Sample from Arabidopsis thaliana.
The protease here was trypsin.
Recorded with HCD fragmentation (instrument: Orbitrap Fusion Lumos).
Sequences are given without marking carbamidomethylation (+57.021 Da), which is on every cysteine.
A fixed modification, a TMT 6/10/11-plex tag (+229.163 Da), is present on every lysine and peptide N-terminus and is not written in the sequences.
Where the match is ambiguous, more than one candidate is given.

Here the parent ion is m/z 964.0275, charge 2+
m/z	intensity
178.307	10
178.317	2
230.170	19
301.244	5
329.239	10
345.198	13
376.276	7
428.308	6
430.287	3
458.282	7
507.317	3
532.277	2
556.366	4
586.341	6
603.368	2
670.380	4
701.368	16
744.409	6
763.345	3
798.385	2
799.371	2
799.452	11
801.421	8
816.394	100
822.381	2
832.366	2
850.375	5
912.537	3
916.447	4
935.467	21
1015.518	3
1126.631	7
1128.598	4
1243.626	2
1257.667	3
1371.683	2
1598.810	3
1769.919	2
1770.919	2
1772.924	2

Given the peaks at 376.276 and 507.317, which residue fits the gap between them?
The distance between the peaks is 131.041, which fits the residue mass of methionine (M), 131.040.

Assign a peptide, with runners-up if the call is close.
VVQQDIVDMYMK
Match probability: 0.99

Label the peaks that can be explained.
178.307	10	?
178.317	2	?
230.170	19	cleaved tag
301.244	5	a1
329.239	10	b1
345.198	13	?
376.276	7	y1
428.308	6	b2
430.287	3	?
458.282	7	?
507.317	3	y2
532.277	2	?
556.366	4	b3
586.341	6	?
603.368	2	?
670.380	4	y3
701.368	16	?
744.409	6	?
763.345	3	?
798.385	2	?
799.371	2	?
799.452	11	b5
801.421	8	y4
816.394	100	?
822.381	2	?
832.366	2	?
850.375	5	?
912.537	3	b6
916.447	4	y5
935.467	21	?
1015.518	3	y6
1126.631	7	b8
1128.598	4	y7
1243.626	2	y8
1257.667	3	b9
1371.683	2	y9
1598.810	3	y11
1769.919	2	?
1770.919	2	?
1772.924	2	?